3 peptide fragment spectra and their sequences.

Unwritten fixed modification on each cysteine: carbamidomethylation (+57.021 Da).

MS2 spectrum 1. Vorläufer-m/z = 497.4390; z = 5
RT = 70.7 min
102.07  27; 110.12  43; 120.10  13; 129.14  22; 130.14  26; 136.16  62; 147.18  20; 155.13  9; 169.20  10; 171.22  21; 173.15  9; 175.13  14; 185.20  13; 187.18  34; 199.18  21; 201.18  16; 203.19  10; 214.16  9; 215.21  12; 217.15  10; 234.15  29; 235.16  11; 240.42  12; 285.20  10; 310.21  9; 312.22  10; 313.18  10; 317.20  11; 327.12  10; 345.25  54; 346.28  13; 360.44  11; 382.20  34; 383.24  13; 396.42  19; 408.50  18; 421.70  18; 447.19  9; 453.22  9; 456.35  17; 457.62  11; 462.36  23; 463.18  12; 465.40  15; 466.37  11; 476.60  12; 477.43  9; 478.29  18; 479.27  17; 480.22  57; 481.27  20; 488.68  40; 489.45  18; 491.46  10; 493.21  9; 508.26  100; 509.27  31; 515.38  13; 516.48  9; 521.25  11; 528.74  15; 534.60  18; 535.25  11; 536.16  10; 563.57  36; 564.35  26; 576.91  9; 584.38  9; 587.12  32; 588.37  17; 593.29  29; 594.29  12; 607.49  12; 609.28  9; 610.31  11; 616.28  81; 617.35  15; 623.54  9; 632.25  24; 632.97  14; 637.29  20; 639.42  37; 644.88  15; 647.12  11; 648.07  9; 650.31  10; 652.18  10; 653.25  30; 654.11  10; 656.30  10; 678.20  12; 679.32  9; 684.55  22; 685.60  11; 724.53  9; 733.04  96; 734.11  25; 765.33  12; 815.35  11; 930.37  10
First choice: RTSYEPFHPGPSPVDHDSLESK isolated at M+1
Est. probability: 0.99
Calculated mass: 2481.1561 Da
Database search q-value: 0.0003
Peak labels: 508.26 b4; 733.04 y14 2+; 616.28 y17 3+; 136.16 imm(Y); 345.25 b3; 110.12 imm(H); 587.12 b10 2+; 509.27 b4 13C; 234.15 y2; 129.14 a1 or y1-H2O; 684.55 y13 2+; 637.29 b5; 147.18 y1; 120.10 imm(F); 678.20 y6; 607.49 y11 2+; 815.35 y7; 317.20 a3; 930.37 y8

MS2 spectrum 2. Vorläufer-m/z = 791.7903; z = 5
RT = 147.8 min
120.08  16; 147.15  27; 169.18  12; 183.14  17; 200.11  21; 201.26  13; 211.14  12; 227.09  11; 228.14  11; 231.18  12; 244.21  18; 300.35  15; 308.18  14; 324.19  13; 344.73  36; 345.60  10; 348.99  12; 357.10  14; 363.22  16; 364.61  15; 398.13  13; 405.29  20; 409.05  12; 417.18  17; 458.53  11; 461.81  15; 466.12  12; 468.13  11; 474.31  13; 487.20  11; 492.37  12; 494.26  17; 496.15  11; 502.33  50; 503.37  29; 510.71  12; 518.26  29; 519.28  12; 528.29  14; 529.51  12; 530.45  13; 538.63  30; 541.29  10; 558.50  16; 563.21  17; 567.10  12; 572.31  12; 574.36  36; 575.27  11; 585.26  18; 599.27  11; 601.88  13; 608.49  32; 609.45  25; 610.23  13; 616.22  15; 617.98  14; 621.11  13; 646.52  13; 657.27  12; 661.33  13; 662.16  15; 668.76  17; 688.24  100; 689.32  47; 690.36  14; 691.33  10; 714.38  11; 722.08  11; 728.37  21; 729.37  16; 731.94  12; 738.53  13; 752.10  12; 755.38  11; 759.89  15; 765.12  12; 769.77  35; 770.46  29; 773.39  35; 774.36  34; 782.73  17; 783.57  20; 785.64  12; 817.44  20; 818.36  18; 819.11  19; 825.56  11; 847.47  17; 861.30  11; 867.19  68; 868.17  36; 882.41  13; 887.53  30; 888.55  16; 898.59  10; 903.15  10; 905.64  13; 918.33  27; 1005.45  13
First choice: SMTNEAAAASAAAAAATEEPPPPLPPPPEPISTEPVETSR isolated at M+2
Est. probability: 0.90
Calculated mass: 3951.9048 Da
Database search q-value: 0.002
Peak labels: 688.24 y6; 867.19 y16 2+; 689.32 y6 13C; 344.73 y6 2+; 769.77 y14 2+; 608.49 y11 2+; 918.33 y8; 817.44 y7; 563.21 b5; 363.22 y3; 1005.45 y9 or b11

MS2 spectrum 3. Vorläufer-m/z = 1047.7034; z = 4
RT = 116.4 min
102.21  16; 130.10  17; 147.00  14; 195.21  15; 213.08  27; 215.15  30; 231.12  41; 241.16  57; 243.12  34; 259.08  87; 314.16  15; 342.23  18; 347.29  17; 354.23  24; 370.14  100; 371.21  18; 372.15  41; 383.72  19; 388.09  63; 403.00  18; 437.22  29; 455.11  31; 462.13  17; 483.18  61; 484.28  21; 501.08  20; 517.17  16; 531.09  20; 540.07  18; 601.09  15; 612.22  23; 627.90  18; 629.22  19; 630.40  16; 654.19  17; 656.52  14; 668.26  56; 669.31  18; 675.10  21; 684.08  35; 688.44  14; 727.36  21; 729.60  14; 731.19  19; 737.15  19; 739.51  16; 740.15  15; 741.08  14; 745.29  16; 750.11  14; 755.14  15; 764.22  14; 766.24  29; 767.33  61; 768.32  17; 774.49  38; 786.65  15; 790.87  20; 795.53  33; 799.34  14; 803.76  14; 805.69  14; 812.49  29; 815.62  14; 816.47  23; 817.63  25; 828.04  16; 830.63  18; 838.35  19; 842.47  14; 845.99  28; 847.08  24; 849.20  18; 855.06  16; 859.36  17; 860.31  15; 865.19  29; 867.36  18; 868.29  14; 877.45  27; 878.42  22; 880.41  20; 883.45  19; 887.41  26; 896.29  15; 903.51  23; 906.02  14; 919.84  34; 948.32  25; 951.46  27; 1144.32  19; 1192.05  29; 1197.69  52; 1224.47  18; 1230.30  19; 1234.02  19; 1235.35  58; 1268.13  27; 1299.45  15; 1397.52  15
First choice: EEELEETGNQHNDVEIEEAGEEEEKEIAIVHS[Phospho]DAEK
Est. probability: 0.98
Calculated mass: 4186.7863 Da
Peak labels: 370.14 b3-H2O; 259.08 b2; 388.09 b3; 767.33 y7-H3PO4; 483.18 b4-H2O; 668.26 y6-H3PO4; 231.12 a2; 865.19 y7; 766.24 y6; 877.45 b15 2+; 951.46 y9-H3PO4; 612.22 b5-H2O or y5-NH3; 484.28 b4-H2O 13C; 880.41 y8-H3PO4; 501.08 b4; 629.22 y5; 669.31 y6-H3PO4 13C; 371.21 b3-H2O 13C; 768.32 y7-H3PO4 13C; 462.13 y4; 347.29 y3; 147.00 y1

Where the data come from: Digestion: trypsin. MS/MS fragmentation: HCD. Fragment masses are of low resolution, good to about 0.5 m/z.